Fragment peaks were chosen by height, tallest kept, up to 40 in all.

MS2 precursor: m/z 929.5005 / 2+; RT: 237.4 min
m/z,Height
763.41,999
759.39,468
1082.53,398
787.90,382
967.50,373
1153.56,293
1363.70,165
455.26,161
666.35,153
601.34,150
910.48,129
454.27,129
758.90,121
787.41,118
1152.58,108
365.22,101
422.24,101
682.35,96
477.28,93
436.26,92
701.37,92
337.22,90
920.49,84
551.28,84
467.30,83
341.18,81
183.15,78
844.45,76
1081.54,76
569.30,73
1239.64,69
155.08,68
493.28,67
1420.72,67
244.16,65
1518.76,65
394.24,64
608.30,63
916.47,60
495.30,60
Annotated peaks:
763.41,y9
759.39,y17 2+
1082.53,y12
787.90,y18 2+
967.50,y11
1153.56,y13
1363.70,y15
455.26,y5
666.35,y8
910.48,y10
365.22,PGPI internal
682.35,y15 2+
477.28,b6-H2O
436.26,PGPIA internal
920.49,precursor-H2O 2+
551.28,PGPIAN(+0.98) internal
467.30,a6
341.18,y4-NH3
844.45,y19 2+
569.30,y7
155.08,GP internal
1420.72,y16
244.16,y2
495.30,b6
Best candidate: GLLGPGPIAN(+0.98)GFPPGGPGGPK
ID confidence: 90%
Alternative assignments: none
Modified residues: deamidation on N10 | Monoisotopic mass: 1856.9785 Da | Bonds covered: 14 of 20 | Protein match: Serine/threonine-protein phosphatase 1 regulatory subunit 10 (PPP1R10, Q96QC0) | Species: Homo sapiens | Neutral mass: 1856.986 Da | Residues the ladder does not order: G1-L2, P7-I8, P17-G19, P20-K21

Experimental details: The specimen is from Homo sapiens. Conditions of this sample: strain: K562; treatment: none (nuclear proteome); extract: nuclear extract, FASP digest; method: label-free, SAX fractionation; fraction: SAX pH 11. Fragmentation: HCD.